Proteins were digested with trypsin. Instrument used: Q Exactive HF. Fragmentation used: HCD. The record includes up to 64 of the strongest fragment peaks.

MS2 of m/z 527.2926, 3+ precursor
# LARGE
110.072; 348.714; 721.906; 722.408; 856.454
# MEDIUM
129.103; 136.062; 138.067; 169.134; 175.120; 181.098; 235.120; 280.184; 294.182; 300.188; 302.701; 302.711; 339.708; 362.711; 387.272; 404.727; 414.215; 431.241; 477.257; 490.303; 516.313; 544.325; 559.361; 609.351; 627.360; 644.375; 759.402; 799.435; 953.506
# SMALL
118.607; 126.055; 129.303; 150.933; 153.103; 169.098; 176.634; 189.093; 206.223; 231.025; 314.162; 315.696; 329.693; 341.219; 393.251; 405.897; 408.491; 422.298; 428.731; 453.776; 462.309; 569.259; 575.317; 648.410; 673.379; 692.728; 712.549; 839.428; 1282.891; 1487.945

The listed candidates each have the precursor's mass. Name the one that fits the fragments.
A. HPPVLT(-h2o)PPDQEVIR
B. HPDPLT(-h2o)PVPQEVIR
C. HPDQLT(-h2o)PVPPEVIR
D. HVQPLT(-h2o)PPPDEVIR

Candidate A. Match counts for b and y ions: 17 for A, 8 for B, 7 for C and 5 for D.

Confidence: 90%
Labelled peaks: 110.072 is immonium H; 153.103 is internal-T(-h2o)P-CO; 175.120 is y1; 181.098 is internal-T(-h2o)P; 235.120 is b2; 294.182 is internal-PPV; 314.162 is b3-H2O; 362.711 is b7++; 387.272 is y3; 393.251 is internal-PVLT(-h2o); 428.731 is y7++; 431.241 is b4; 477.257 is y8++; 490.303 is internal-PPVLT(-h2o); 516.313 is y4; 544.325 is b5; 569.259 is internal-PDQEV; 575.317 is y10++; 609.351 is b6-H2O; 627.360 is b6; 644.375 is y5; 673.379 is y12++; 721.906 is y13++; 722.408 is y13++ isotope; 759.402 is y6; 839.428 is y7-NH3; 856.454 is y7; 953.506 is y8